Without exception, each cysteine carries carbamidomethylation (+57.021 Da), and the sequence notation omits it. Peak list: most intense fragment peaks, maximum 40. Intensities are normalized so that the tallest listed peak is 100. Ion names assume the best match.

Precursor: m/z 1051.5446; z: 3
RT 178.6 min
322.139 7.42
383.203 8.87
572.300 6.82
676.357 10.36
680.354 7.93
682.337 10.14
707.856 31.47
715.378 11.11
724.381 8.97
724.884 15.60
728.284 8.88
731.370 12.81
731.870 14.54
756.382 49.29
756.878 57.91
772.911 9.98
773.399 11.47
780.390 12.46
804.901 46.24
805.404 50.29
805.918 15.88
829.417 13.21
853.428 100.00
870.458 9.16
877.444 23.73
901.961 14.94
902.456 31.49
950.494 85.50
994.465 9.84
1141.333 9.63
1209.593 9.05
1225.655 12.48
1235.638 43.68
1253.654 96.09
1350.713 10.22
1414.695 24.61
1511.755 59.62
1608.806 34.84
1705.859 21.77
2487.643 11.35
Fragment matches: y(3) (383.203), y(12)++ (707.856), b(13)-H2O++ (715.378), b(13)++ (724.381), b(13)++ iso1 (724.884), y(13)++ (756.382), y(13)++ iso1 (756.878), b(14)++ (772.911), y(14)++ (804.901), y(14)++ iso1 (805.404), y(7) (829.417), y(15)++ (853.428), y(16)++ (901.961), y(16)++ iso1 (902.456), y(17)++ (950.494), a(11) (1225.655), b(11)-H2O (1235.638), b(11) (1253.654), b(12) (1350.713), y(12) (1414.695), y(13) (1511.755), y(14) (1608.806), y(15) (1705.859)
Peptide: TKEELHLVMTAPPPPPPPVYEPVSYHVQ (0.90)
Mods: none
Formula: C147H222N34O41S
Mass error: +2.1 ppm
Share of listed intensity explained: 81%
Backbone bonds with an ion: 8 of 27
Source protein: Ezrin (EZR, P15311)
Location: 459-486
Organism: Homo sapiens
Order not shown by the fragments: T1-A11, P17-E21, P22-Y25, H26-Q28

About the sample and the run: Species: Homo sapiens. Sample details: material: peripheral blood mononuclear cell nuclear extract; treatment: none (nuclear proteome); extract: nuclear extract, FASP digest; method: label-free, SAX fractionation; fraction: SAX pH 5. Fragmentation by HCD.